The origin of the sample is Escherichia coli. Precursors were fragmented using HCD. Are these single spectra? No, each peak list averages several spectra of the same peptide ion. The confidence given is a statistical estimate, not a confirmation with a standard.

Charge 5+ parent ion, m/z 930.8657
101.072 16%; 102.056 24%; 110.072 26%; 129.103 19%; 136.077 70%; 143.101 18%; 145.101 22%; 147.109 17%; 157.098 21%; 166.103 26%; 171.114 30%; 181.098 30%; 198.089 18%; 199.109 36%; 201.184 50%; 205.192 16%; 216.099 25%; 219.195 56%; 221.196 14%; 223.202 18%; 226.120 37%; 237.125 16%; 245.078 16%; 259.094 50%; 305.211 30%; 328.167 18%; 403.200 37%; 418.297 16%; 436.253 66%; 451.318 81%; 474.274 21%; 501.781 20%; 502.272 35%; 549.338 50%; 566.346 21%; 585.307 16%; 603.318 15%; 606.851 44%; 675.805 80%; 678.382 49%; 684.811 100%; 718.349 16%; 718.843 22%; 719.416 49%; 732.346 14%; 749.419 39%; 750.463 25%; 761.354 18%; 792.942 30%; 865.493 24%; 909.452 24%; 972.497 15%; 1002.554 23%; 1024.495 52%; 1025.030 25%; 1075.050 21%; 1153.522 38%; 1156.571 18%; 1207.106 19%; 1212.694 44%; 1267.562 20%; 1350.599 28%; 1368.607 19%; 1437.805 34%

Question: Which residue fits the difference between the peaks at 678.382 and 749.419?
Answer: Delta = 71.037; match: alanine (A) (residue mass 71.037).

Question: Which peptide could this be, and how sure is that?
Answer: [iTRAQ8plex]-MIEAC[Carbamidomethyl]DENTIGVVPTFGVTYTGNYEFPQPLHDALDK[iTRAQ8plex] [0.99]

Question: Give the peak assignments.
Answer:
101.07 → immonium Q
102.06 → immonium E
110.07 → immonium H
129.10 → internal GV-CO
136.08 → immonium Y
157.10 → internal GV
171.11 → internal IG
181.10 → internal PT-H2O
198.09 → internal NT-H2O
199.11 → internal PT
216.10 → internal NT
226.12 → internal PQ
245.08 → internal DE
305.21 → cleaved tag
403.20 → internal PTFG
436.25 → b1
451.32 → y1
501.78 → y6^2+
502.27 → internal PTFGV
549.34 → b2
566.35 → y2
603.32 → internal PTFGVT
606.85 → y8^2+
678.38 → b3
749.42 → b4
750.46 → y4
792.94 → y11^2+
865.49 → y5
909.45 → b5
1002.55 → y6
1075.05 → y16^2+
1153.52 → b7
1156.57 → y17^2+
1207.11 → y18^2+
1212.69 → y8
1267.56 → b8
1350.60 → b9-H2O
1368.61 → b9
1437.81 → y10